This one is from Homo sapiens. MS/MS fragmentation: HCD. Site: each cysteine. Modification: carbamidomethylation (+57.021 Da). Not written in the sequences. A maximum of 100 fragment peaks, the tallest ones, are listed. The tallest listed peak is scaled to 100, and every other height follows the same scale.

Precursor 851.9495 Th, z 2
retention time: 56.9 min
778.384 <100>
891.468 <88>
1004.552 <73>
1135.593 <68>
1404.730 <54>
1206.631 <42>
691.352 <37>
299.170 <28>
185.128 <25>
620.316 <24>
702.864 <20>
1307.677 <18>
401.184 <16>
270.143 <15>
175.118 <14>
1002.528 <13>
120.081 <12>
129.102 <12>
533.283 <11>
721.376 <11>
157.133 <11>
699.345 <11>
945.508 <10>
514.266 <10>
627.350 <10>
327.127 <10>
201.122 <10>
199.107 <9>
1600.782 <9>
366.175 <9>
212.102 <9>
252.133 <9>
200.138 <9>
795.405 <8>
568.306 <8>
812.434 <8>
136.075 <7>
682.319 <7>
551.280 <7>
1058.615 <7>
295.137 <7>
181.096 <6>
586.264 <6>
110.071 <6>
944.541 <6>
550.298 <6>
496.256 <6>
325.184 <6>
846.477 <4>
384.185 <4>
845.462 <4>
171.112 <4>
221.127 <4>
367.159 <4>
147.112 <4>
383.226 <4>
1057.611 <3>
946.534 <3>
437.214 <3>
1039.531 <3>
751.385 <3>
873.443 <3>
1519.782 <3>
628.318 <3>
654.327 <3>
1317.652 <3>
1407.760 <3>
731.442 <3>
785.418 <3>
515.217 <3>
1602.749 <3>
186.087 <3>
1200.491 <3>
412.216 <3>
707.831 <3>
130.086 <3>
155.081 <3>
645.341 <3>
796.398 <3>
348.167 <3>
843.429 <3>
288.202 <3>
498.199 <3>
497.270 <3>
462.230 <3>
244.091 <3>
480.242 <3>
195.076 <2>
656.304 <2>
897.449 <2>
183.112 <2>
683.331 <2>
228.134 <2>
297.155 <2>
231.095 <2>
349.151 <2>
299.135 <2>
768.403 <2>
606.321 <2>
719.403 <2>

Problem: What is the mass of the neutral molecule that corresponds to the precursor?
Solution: 1701.884 Da, calculated as (m/z − 1.00728) × 2.

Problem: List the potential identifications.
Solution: IANPTAMLLSASNMLR (0.99)

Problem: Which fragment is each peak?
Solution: 157.133: a2 | 171.112: internal PT-CO | 175.118: y1 | 181.096: internal PT-H2O | 183.112: internal LS-H2O | 185.128: b2 | 186.087: internal AN | 199.107: internal PT | 201.122: internal LS | 212.102: internal NP | 252.133: internal PTA-H2O | 270.143: internal PTA | 288.202: y2 | 299.170: b3 | 384.185: internal ANPT | 401.184: internal PTAM | 480.242: b5-NH3 | 497.270: b5 | 514.266: internal PTAML | 533.283: y4 | 550.298: b6-H2O | 551.280: b6-NH3 | 568.306: b6 | 620.316: y5 | 627.350: internal PTAMLL | 645.341: y12-H2O^2 | 682.319: b7-NH3 | 691.352: y6 | 699.345: b7 | 702.864: y13^2 | 778.384: y7 | 795.405: y15^2 | 812.434: b8 | 843.429: prec-NH3^2 | 891.468: y8 | 1004.552: y9 | 1135.593: y10 | 1206.631: y11 | 1307.677: y12 | 1404.730: y13

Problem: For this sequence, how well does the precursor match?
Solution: The deviation from the calculated m/z of 851.9526 is -3.6 ppm.

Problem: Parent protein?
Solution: Isocitrate dehydrogenase [NAD] subunit beta, mitochondrial (IDH3B, O43837), residues 319 to 334.